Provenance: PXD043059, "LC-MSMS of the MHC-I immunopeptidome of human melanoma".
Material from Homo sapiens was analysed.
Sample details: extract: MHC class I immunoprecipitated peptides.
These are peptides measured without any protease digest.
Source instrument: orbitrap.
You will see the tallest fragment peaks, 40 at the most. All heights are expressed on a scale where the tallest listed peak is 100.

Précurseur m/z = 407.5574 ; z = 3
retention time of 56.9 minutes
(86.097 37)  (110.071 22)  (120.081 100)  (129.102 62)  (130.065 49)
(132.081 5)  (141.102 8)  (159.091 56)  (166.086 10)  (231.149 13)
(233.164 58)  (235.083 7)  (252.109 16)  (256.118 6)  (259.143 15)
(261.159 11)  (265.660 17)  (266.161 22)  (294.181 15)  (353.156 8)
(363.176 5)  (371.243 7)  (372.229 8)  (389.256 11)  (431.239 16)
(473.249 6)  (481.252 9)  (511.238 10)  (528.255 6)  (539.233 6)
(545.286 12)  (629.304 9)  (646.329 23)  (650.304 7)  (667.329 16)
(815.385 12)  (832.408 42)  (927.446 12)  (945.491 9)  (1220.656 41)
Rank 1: KFIWTNHKF
Conf.: secure, 99%
Competing matches: none close
Elemental formula: C61H85N15O12
Monoisotopic mass: 1219.6502 Da
Precursor neutral mass: 1219.650 Da
Residues whose order the peaks leave open: K1-F2
Identified fragments:
166.086  y1
294.181  y2
431.239  y3
545.286  y4
646.329  y5
832.408  y6
945.491  y7
473.249  y7++
389.256  b3
528.255  y4-NH3
629.304  y5-NH3
815.385  y6-NH3
259.143  b2-NH3
371.243  b3-H2O
372.229  b3-NH3
1220.656  prec
233.164  FI-CO internal
252.109  NH internal
261.159  FI internal
266.161  HK internal
353.156  TNH internal
481.252  TNHK internal
539.233  WTNH internal
86.097  imm. L/I
110.071  imm. H
120.081  imm. F
159.091  imm. W